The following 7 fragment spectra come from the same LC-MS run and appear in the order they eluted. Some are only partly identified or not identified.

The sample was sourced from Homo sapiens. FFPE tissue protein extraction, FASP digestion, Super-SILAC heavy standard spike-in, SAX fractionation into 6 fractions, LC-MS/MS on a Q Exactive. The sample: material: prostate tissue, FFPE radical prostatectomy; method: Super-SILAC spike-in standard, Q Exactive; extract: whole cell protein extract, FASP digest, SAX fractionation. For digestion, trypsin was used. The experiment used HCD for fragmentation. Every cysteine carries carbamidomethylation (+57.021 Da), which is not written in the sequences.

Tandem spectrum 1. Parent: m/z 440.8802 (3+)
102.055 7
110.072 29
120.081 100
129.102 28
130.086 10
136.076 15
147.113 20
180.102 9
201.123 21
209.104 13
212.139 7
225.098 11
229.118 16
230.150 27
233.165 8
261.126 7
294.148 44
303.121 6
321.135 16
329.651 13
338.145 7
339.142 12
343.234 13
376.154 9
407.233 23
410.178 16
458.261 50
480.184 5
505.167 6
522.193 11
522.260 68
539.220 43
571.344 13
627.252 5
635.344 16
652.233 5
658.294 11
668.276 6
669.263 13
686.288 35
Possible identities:
1. NSHAEFLDIM[+15.9949]K: near certain
Elemental formula: C57H89N15O19S
Theoretical neutral mass: 1319.6180 Da
Source protein: Deoxyribonuclease TATDN1 (TATDN1, Q6P1N9)
Residues: 152-162
Stretches of unproven order: N1-H3
Peak annotations:
- imm. E, 102.055
- imm. H, 110.072
- imm. F, 120.081
- y1-H2O, 129.102
- y1-NH3, 130.086
- y1, 147.113
- int(LD-CO), 201.123
- int(HA), 209.104
- int(SH), 225.098
- int(LD), 229.118
- y2-CH4SO, 230.150
- int(IM[+15.9949]), 261.126
- y2, 294.148
- b3-H2O, 321.135
- int(HAE), 338.145
- b3, 339.142
- y3-CH4SO, 343.234
- int(DIM[+15.9949]), 376.154
- y3, 407.233
- b4, 410.178
- y4-CH4SO, 458.261
- b5-NH3, 522.193
- y4, 522.260
- b5, 539.220
- y5-CH4SO, 571.344
- y5, 635.344
- a6, 658.294
- b6-H2O, 668.276
- b6-NH3, 669.263
- b6, 686.288

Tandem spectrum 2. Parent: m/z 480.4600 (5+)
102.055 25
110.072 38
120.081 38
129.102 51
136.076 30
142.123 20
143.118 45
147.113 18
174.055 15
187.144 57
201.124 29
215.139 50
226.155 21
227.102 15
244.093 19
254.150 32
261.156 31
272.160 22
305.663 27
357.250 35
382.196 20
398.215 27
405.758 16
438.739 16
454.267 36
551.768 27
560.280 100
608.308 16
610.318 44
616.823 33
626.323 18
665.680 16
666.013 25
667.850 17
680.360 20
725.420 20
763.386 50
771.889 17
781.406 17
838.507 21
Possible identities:
1. LTGIPKDLPETLNELHLDHNK via the M+1 peak: very likely
Elemental formula: C106H173N29O34
Theoretical neutral mass: 2396.2700 Da
Source protein: Biglycan (BGN, P21810)
Residues: 220-240
Stretches of unproven order: L1-T2, I4-D7, P9-T11, N13-E14, L17-D18
Peak annotations:
- imm. E, 102.055
- imm. H, 110.072
- y1-H2O, 129.102
- y1, 147.113
- a2, 187.144
- b2, 215.139
- int(PK), 226.155
- int(PE), 227.102
- int(NE), 244.093
- b3-H2O, 254.150
- y2, 261.156
- b3, 272.160
- y6^2+, 382.196
- y3, 398.215
- y7^2+, 438.739
- int(IPKD), 454.267
- y9-NH3^2+, 551.768
- y9^2+, 560.280
- y10^2+, 616.823
- y5, 626.323
- int(PKDLPE), 680.360
- b7, 725.420
- y6, 763.386
- y13-NH3^2+, 771.889
- b8, 838.507

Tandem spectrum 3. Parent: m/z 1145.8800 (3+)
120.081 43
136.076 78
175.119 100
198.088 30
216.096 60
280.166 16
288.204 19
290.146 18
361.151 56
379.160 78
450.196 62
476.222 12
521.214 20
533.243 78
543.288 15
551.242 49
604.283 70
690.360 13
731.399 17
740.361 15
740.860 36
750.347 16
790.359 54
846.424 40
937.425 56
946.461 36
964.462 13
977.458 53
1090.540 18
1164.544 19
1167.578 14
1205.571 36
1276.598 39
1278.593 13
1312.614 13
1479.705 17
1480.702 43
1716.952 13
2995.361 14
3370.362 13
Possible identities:
1. FTLMEQTLPVTVYEMDFLADLMDNSELIR via the M+1 peak: very likely
Elemental formula: C153H240N34O49S3
Theoretical neutral mass: 3433.6496 Da
Source protein: 116 kDa U5 small nuclear ribonucleoprotein component (EFTUD2, Q15029)
Residues: 102-130
Stretches of unproven order: F1-Q6, T7-L8, P9-L18, N24-L27
Peak annotations:
- imm. F, 120.081
- imm. Y, 136.076
- y1, 175.119
- y2, 288.204
- b5-H2O, 604.283
- y6, 731.399
- b6, 750.347
- y7, 846.424
- b8-H2O, 946.461
- b8, 964.462
- y8, 977.458
- y9, 1090.540
- y10, 1205.571
- y11, 1276.598

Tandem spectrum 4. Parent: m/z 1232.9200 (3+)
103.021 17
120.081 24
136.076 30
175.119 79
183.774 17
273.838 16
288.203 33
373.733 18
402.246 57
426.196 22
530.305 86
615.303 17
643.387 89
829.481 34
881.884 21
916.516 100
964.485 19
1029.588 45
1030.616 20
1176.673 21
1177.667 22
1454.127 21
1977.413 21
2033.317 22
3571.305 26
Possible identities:
1. EDN[+0.9840]LLMAYQICFDLYESASQQFLSSVIQNLR: long shot
2. EDNLLMAYQICFDLYESASQ[+0.9840]QFLSSVIQNLR: long shot
3. EDNLLMAYQ[+0.9840]ICFDLYESASQQFLSSVIQNLR: long shot
4. EDNLLMAYQICFDLYESASQQ[+0.9840]FLSSVIQNLR: long shot
The site of the modification is ambiguous.
Source protein: 26S proteasome non-ATPase regulatory subunit 1 (PSMD1, Q99460)
Residues: 239-269
Peak annotations for the first candidate:
- imm. F, 120.081
- imm. Y, 136.076
- y1, 175.119
- y2, 288.203
- y3, 402.246
- y4, 530.305
- y5, 643.387
- y7, 829.481
- y8, 916.516
- y10, 1176.673
- y10 isotope, 1177.667

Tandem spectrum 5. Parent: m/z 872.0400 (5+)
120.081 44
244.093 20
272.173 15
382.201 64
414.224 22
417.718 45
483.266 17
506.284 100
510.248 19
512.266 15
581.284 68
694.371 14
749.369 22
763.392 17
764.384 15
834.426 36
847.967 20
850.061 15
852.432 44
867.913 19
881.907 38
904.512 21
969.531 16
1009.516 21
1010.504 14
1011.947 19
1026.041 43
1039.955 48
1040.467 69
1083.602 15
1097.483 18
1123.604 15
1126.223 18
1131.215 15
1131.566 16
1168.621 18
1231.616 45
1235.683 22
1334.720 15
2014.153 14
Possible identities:
1. HAGLMALSAIGEGCHQQ[+0.9840]MEGILNEIVNFVLLFLQDPHPR: toss-up
2. HAGLMALSAIGEGCHQ[+0.9840]QMEGILNEIVNFVLLFLQDPHPR: toss-up
The site of the modification is ambiguous.
Source protein: Importin-5 (IPO5, O00410)
Residues: 376-414
Peak annotations for the first candidate:
- imm. F, 120.081
- int(NE), 244.093
- y2, 272.173
- b8-H2O^2+, 382.201
- b9-H2O^2+, 417.718
- b10^2+, 483.266
- y4, 506.284
- b5, 510.248
- b6, 581.284
- b7, 694.371
- y6, 749.369
- b8-H2O, 763.392
- b9-H2O, 834.426
- y14^2+, 847.967
- b9, 852.432
- b17^2+, 881.907
- y15^2+, 904.512
- y8, 1009.516
- b19^2+, 1011.947
- y17^2+, 1026.041
- b20^2+, 1040.467
- y29^3+, 1131.215
- y10, 1235.683

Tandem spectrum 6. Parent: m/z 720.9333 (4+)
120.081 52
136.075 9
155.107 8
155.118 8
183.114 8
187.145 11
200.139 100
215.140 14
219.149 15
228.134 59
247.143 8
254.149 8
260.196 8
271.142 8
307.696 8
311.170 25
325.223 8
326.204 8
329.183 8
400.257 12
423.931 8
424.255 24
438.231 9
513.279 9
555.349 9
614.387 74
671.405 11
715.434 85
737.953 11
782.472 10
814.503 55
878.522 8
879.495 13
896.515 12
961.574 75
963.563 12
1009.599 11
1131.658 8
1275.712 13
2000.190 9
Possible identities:
1. NITLLNGVAIIVGTIIGSGIFVTPTGVLK: very likely
Elemental formula: C134H230N32O37
Theoretical neutral mass: 2879.7100 Da
Source protein: Large neutral amino acids transporter small subunit 1 (SLC7A5, Q01650)
Residues: 49-77
Stretches of unproven order: N1-I2, N6-A9, I11-I16, G17-I20, P24-V27, L28-K29
Peak annotations:
- imm. F, 120.081
- int(IT-CO), 187.145
- a2, 200.139
- int(IT), 215.140
- int(FV-CO), 219.149
- b2, 228.134
- int(FV), 247.143
- y2, 260.196
- int(NGV), 271.142
- y6^2+, 307.696
- b3-H2O, 311.170
- b3, 329.183
- b4-H2O, 424.255
- b5, 555.349
- y6, 614.387
- y7, 715.434
- y8, 814.503
- b9-NH3, 879.495
- b9, 896.515
- y9, 961.574
- b10, 1009.599
- y13, 1275.712

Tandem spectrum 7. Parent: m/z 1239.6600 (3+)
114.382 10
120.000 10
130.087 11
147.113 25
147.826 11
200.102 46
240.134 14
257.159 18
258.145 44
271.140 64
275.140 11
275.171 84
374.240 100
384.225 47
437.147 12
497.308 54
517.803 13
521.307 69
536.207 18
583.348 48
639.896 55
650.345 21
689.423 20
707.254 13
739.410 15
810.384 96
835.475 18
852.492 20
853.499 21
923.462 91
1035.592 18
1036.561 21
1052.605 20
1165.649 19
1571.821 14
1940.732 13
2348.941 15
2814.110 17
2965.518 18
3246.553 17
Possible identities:
1. AQALIQNLSLLLVDASVGTIQCLEEILCEFVQK via the M+1 peak: very likely
Elemental formula: C164H275N41O52S2
Theoretical neutral mass: 3714.9576 Da
Source protein: Condensin complex subunit 1 (NCAPD2, Q15021)
Residues: 713-745
Stretches of unproven order: A1-Q2, Q6-N7, S9-L10, L11-E25
Peak annotations:
- y1-NH3, 130.087
- y1, 147.113
- b2, 200.102
- y2-H2O, 257.159
- y2-NH3, 258.145
- b3, 271.140
- y2, 275.171
- y3, 374.240
- b4, 384.225
- int(CEF), 437.147
- b5, 497.308
- y4, 521.307
- y5, 650.345
- b7, 739.410
- y6, 810.384
- b8-NH3, 835.475
- b8, 852.492
- b8 isotope, 853.499
- y7, 923.462
- b10-NH3, 1035.592
- y8, 1036.561
- b10, 1052.605